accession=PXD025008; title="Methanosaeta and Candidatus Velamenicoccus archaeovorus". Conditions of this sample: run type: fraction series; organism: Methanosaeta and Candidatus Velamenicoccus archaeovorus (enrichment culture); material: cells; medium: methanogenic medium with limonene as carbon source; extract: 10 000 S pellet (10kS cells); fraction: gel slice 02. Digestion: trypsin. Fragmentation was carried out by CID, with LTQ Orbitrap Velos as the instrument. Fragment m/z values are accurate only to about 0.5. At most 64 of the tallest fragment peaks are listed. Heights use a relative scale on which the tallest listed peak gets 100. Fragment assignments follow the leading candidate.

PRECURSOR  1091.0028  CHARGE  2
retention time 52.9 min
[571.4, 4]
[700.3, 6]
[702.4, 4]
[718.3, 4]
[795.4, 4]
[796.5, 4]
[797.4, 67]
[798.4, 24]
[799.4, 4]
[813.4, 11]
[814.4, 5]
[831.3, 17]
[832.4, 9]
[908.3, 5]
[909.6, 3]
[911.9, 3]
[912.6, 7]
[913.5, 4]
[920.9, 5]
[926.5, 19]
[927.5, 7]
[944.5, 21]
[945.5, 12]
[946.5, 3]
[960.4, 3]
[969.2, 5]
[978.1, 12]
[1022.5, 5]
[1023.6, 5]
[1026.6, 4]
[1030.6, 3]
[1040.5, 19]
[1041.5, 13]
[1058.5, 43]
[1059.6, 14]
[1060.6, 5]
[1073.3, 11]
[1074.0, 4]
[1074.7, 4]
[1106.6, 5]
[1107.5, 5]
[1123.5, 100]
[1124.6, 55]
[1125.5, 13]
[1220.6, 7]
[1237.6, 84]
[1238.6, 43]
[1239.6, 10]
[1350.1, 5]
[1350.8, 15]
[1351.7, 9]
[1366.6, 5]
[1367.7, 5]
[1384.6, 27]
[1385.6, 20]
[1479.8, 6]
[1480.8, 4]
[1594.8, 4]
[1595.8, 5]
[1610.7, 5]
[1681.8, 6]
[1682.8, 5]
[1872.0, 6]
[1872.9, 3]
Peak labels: 1123.5 is y9 | 1237.6 is y10 | 797.4 is y6 | 1124.6 is y9 isotope | 1238.6 is y10 isotope | 1058.5 is b10 | 1384.6 is b13 | 798.4 is y6 isotope | 944.5 is b9 | 1385.6 is b13 isotope | 1040.5 is b10-H2O | 926.5 is b9-H2O | 831.3 is b8 | 1350.8 is y11 | 1059.6 is b10 isotope | 1041.5 is b10-H2O isotope | 945.5 is b9 isotope | 978.1 is y17++ | 813.4 is b8-H2O | 832.4 is b8 isotope | 1351.7 is y11 isotope | 927.5 is b9-H2O isotope | 1681.8 is y14 | 1479.8 is y12 | 700.3 is y5 | 1106.6 is y9-NH3 | 1367.7 is b13-NH3 | 1366.6 is b13-H2O | 1595.8 is y13 isotope | 1610.7 is b15 | 1682.8 is y14 isotope | 1594.8 is y13 | 1026.6 is y8 | 571.4 is y4 | 702.4 is b7 | 1480.8 is y12 isotope
Proposed peptide: LIDGTSDEINPNDPENFYK
Probability: 0.99
Formula: C95H141N23O36
Calculated mass: 2179.9910 Da
Error: +0.0 ppm
Matched intensity: 83%
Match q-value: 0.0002
Measured neutral mass: 2179.991 Da